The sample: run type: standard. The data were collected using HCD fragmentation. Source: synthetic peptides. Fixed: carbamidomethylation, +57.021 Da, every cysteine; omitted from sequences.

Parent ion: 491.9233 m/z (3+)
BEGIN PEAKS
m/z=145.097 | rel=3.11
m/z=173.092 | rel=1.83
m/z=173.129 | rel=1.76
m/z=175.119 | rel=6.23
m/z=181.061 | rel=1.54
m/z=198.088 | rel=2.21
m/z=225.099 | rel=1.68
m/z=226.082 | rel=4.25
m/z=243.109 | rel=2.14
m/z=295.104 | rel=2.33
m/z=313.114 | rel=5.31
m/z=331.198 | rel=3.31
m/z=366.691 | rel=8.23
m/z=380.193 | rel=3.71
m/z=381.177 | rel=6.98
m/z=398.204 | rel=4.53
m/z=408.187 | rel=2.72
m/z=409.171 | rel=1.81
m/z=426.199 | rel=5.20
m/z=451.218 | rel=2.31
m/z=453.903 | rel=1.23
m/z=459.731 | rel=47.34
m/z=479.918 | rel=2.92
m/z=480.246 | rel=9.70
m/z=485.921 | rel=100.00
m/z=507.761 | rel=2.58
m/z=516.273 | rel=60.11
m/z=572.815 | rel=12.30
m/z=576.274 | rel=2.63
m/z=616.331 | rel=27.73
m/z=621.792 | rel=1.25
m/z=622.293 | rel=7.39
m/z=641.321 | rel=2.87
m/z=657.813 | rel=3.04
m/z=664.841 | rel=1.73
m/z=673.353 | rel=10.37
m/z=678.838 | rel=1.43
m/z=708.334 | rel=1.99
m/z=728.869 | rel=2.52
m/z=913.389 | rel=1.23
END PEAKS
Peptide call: QNSLLWRANTDR (very strong, 99%)
Formula: C62H100N22O20 | Calculated monoisotopic mass: 1472.7484 Da | Precursor error: -0.2 ppm | Bonds covered: 8 of 11 | Residues whose order the peaks leave open: A8-D11
Fragment matches: 485.921 [p-H2O+++] | 516.273 [y(8)++] | 459.731 [y(7)++] | 616.331 [y(10)++] | 572.815 [y(9)++] | 673.353 [y(11)++] | 366.691 [y(6)++] | 175.119 [y(1)+] | 313.114 [b(3)-NH3+] | 426.199 [b(4)-NH3+] | 226.082 [b(2)-NH3+] | 641.321 [b(11)-H2O++] | 576.274 [y(5)+] | 507.761 [y(8)-NH3++] | 451.218 [y(7)-NH3++] | 243.109 [b(2)+] | 664.841 [y(11)-NH3++] | 225.099 [b(2)-H2O+]